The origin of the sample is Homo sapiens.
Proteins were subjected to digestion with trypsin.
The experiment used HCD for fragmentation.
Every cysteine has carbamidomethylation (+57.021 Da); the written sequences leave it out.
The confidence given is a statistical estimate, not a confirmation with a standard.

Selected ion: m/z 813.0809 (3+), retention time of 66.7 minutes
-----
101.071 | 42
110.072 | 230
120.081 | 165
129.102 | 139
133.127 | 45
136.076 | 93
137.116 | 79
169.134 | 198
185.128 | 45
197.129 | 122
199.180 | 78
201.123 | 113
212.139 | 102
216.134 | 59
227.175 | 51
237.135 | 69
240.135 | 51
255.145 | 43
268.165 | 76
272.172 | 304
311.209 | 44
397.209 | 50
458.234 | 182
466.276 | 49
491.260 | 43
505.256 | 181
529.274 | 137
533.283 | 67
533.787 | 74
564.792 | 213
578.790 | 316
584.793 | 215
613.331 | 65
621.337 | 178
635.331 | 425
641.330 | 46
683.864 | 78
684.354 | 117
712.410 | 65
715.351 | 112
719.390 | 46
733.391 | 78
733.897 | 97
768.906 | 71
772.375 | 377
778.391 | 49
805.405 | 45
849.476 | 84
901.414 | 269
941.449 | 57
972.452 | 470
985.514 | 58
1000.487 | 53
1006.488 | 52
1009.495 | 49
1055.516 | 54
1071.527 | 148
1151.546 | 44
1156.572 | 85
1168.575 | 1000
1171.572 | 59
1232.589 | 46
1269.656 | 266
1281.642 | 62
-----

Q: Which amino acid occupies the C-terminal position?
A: R (arginine).

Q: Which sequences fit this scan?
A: SKLHFVHCFLPVAEGWAGEPR
Certainty: 0.99

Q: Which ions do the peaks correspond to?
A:
  110.072 H immonium
  120.081 F immonium
  169.134 PV-CO internal
  197.129 PV internal
  216.134 b(2)
  237.135 VH internal
  255.145 y(2)-NH3
  268.165 PVA internal
  272.172 y(2)
  311.209 b(3)-H2O
  397.209 PVAE internal
  458.234 y(4)
  466.276 b(4)
  505.256 b(8)^2
  529.274 y(5)
  578.790 b(9)^2
  584.793 y(11)^2
  635.331 b(10)^2
  641.330 y(12)^2
  683.864 b(11)^2
  712.410 b(6)
  715.351 y(6)
  733.391 b(12)^2
  733.897 b(12)^2 iso1
  768.906 b(13)^2
  772.375 y(7)
  849.476 b(7)
  901.414 y(8)
  972.452 y(9)
  1009.495 b(8)
  1071.527 y(10)
  1151.546 y(11)-NH3
  1156.572 b(9)
  1168.575 y(11)
  1269.656 b(10)
  1281.642 y(12)

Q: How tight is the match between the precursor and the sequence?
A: The expected m/z is 813.0793, making the error +2.0 ppm.

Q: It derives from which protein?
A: Unconventional myosin-XVIIIa (MYO18A, Q92614), residues 1039 to 1059.

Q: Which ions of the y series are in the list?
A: y2, y4, y5, y6, y7, y8, y9, y10, y11 and y12.

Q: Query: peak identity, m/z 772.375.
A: m/z 772.375: y(7), the last 7 residues (GWAGEPR), charge 1+.